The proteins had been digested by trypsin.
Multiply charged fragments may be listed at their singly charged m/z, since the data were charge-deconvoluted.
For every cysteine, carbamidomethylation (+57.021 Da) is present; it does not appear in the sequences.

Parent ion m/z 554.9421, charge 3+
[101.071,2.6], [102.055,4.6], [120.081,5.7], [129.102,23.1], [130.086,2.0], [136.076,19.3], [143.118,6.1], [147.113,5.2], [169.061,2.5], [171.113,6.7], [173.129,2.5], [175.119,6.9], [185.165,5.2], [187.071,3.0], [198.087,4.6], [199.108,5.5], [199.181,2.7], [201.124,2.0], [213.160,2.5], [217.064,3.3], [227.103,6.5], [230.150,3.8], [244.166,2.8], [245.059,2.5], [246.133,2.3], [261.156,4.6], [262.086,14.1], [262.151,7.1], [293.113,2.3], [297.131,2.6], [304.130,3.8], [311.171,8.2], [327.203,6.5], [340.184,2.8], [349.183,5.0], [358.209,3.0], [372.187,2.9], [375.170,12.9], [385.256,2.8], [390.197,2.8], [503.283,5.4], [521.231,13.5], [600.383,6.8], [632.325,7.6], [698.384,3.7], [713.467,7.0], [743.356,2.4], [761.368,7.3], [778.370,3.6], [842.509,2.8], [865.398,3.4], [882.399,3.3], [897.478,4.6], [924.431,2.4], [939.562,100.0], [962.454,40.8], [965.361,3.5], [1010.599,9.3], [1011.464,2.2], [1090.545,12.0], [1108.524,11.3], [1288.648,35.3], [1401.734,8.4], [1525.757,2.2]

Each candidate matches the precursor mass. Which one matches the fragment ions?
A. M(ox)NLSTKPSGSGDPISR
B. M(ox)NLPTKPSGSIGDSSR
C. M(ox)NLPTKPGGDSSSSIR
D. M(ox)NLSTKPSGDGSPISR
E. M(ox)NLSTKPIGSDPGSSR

Option B: M(ox)NLPTKPSGSIGDSSR. Series b and y, matched ions: 6 for A, 12 for B, 8 for C, 6 for D and 7 for E.

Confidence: 99%
Peak labels:
- 175.119: y1
- 198.087: b2-CH4SO
- 245.059: b2-NH3
- 262.086: b2
- 262.151: y2
- 311.171: b3-CH4SO
- 327.203: internal-PTK
- 349.183: y3
- 375.170: b3
- 521.231: y5
- 778.370: y8
- 865.398: y9
- 962.454: y10
- 1090.545: y11
- 1288.648: y13
- 1401.734: y14